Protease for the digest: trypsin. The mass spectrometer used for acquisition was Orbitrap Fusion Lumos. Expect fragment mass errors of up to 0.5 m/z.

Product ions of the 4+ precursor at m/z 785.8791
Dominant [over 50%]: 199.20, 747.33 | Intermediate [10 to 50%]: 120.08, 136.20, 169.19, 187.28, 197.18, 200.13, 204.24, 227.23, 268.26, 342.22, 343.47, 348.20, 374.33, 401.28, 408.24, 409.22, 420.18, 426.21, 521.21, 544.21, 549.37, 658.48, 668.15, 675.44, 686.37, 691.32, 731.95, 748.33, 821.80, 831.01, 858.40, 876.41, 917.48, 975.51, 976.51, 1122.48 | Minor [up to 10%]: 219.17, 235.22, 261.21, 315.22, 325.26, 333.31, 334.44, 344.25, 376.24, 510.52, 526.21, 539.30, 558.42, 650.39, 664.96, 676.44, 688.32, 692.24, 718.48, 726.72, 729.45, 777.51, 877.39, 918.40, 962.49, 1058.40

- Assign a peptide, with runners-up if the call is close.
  {"LIDYGFHAPTMSFPVAGTLM(+15.99)VEPTESEGK": "90%", "LIDYGFHAPTM(+15.99)SFPVAGTLMVEPTESEGK": "5%"}
The fragments leave the site open.

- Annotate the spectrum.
  747.33 → y7
199.20 → a2
120.08 → Imm-F
975.51 → y9
876.41 → y8
748.33 → y7 iso1
227.23 → b2
374.33 → y7^2
831.01 → y16^2
420.18 → y4
917.48 → b8
1122.48 → y10
204.24 → y2
691.32 → b6-H2O
342.22 → b3
549.37 → y5
858.40 → y8-H2O
976.51 → y9 iso1
136.20 → Imm-Y
877.39 → y8 iso1
315.22 → y3-H2O
650.39 → y6
558.42 → b10^2
692.24 → b6-H2O iso1
918.40 → b8 iso1
333.31 → y3

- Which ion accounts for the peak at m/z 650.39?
  m/z: 650.39 | Ion: y6 | Description: the last 6 residues (TESEGK), charge 1+

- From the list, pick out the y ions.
  y2, y3, y4, y5, y6, y7, y8, y9, y10 and y16.

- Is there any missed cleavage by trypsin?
  Zero missed sites.